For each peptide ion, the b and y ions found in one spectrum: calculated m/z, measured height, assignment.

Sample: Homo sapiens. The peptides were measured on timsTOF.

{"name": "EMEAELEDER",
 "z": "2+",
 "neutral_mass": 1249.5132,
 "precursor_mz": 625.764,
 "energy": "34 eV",
 "mz": [261.090,304.162,390.133,419.188,461.170,548.231,590.213,661.315,790.358,861.395,947.366,990.437,1121.478],
 "abundance": [315,342,370,410,287,433,410,999,776,730,283,735,224],
 "ann": ["b2","y2","b3","y3","b4","y4","b5","y5","y6","y7","b8","y8","y9"]}

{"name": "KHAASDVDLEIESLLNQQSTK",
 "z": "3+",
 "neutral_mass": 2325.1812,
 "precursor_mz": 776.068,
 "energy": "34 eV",
 "mz": [335.193,412.698,463.251,466.264,469.241,533.762,574.301,590.304,591.310,630.843,654.825,698.341,705.353,709.363,754.883,811.425,818.437,824.390,868.447,931.521,937.474,996.505,1018.553,1066.516,1090.545,1147.595,1179.600,1260.679,1389.722],
 "abundance": [217,398,217,360,335,283,821,307,241,234,713,251,999,259,101,192,381,262,265,150,70,199,290,444,178,213,381,143,206],
 "ann": ["y3","b8++","y4","y8++","b9++","b10++","y10++","b11++","y5","y11++","b12++","b13++","y6","b7","b14++","b15++","y7","b8","b16++","y8","b9","b18++","y9","b10","b20++","y10","b11","y11","y12"]}

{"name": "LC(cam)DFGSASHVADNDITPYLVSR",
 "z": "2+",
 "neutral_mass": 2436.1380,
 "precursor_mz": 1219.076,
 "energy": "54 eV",
 "mz": [734.420,751.308,835.467,838.340,948.551,1177.621],
 "abundance": [899,916,333,999,450,766],
 "ann": ["y6","b7","y7","b8","y8","y10"]}

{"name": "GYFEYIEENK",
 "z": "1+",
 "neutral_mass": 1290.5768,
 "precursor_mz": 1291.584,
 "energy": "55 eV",
 "mz": [519.241,632.325,660.266,773.350,795.388,902.393,1031.436],
 "abundance": [979,999,224,693,408,652,102],
 "ann": ["y4","y5","b5","b6","y6","b7","b8"]}

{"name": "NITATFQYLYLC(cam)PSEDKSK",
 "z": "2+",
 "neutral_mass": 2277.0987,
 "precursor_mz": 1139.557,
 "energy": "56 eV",
 "mz": [329.182,362.240,400.219,501.267,606.309,648.335,776.394,790.394,939.457,950.425,1052.541,1215.604,1226.572,1339.656],
 "abundance": [525,827,620,784,525,491,999,482,353,637,379,172,465,861],
 "ann": ["b3","y3","b4","b5","y5","b6","b7","y7","b8","y8","b9","b10","y10","y11"]}

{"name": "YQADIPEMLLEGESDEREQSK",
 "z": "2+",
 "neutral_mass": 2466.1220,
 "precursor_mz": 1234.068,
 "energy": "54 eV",
 "mz": [292.129,478.193,591.277,776.390,817.373,978.449],
 "abundance": [463,999,628,216,649,762],
 "ann": ["b2","b4","b5","y6","b7","y8"]}

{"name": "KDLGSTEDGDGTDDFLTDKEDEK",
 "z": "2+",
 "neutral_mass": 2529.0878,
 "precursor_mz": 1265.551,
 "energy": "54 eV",
 "mz": [648.320,731.357,846.384,977.479,1124.547],
 "abundance": [807,438,999,397,671],
 "ann": ["y5","b7","b8","y8","y9"]}

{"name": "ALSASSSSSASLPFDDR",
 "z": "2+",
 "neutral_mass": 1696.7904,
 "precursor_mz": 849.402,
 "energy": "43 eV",
 "mz": [430.230,762.378,849.395,936.427,1146.564],
 "abundance": [605,626,999,363,686],
 "ann": ["b5","y6","b10","b11","b13"]}

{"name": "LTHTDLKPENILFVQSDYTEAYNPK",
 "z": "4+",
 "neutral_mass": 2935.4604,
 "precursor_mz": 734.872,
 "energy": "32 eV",
 "mz": [244.166,341.182,358.208,493.235,521.272,568.273,575.299,592.309,631.841,658.294,681.357,688.383,721.352,761.917,809.452,811.451,822.399,875.480,918.996,976.510,985.463,1035.547,1100.490,1108.565,1187.521,1208.605],
 "abundance": [657,405,349,594,342,251,126,517,391,454,489,992,999,440,517,650,747,335,747,559,77,272,307,734,300,496],
 "ann": ["y2","b6++","y3","y8++","y4","b5","b10++","y5","b11++","y11++","b6","b12++","y6","b13++","b7","b14++","y7","b15++","b16++","b17++","y8","b9","y9","b19++","y10","b21++"]}

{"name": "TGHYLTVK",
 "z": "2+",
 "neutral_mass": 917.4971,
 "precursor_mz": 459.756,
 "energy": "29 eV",
 "mz": [246.181,296.135,347.229,459.199,460.313,572.283,623.376,673.330,760.435,772.399,817.457],
 "abundance": [222,999,322,425,439,477,513,638,136,53,405],
 "ann": ["y2","b3","y3","b4","y4","b5","y5","b6","y6","b7","y7"]}

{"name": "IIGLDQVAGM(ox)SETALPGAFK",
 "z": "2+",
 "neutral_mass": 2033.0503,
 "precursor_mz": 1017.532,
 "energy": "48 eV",
 "mz": [294.181,422.240,512.308,519.293,632.377,640.366,703.414,739.435,804.461,810.472,933.504,1101.561,1224.593,1402.688,1515.772],
 "abundance": [184,201,284,999,149,253,312,281,323,35,35,146,454,298,191],
 "ann": ["y2","y4","b5","y5","y6","b6","y7","b7","y8","b8","y9","b11","y12","b14","b15"]}

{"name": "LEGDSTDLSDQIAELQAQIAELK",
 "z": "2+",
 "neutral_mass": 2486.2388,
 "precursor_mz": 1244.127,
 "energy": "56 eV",
 "mz": [415.182,460.277,573.361,701.419,718.289,772.456,831.373,900.515,918.405,1013.599,1033.432,1142.642,1213.679],
 "abundance": [142,999,311,207,300,540,109,229,120,240,251,480,611],
 "ann": ["b4","y4","y5","y6","b7","y7","b8","y8","b9","y9","b10","y10","y11"]}

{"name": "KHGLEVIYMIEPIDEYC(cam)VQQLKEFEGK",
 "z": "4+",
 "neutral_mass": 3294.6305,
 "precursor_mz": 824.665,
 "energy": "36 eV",
 "mz": [389.235,470.766,536.286,592.828,603.330,657.350,664.378,683.345,737.383,764.877,777.462,829.398,850.467,886.912,940.525,943.454,991.980,1056.501,1071.566,1113.043,1184.650,1313.692],
 "abundance": [430,435,535,435,234,827,272,301,172,535,124,48,368,473,182,330,999,311,215,134,258,249],
 "ann": ["b7++","b8++","b9++","b10++","y10++","b11++","b6","y11++","y6","y12++","b7","y13++","y7","y14++","b8","y15++","y16++","y17++","b9","y18++","b10","b11"]}

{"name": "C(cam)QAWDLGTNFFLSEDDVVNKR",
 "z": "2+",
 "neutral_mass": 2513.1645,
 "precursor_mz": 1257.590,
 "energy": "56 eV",
 "mz": [303.214,360.134,546.213,615.394,661.240],
 "abundance": [775,775,194,622,999],
 "ann": ["y2","b3","b4","y5","b5"]}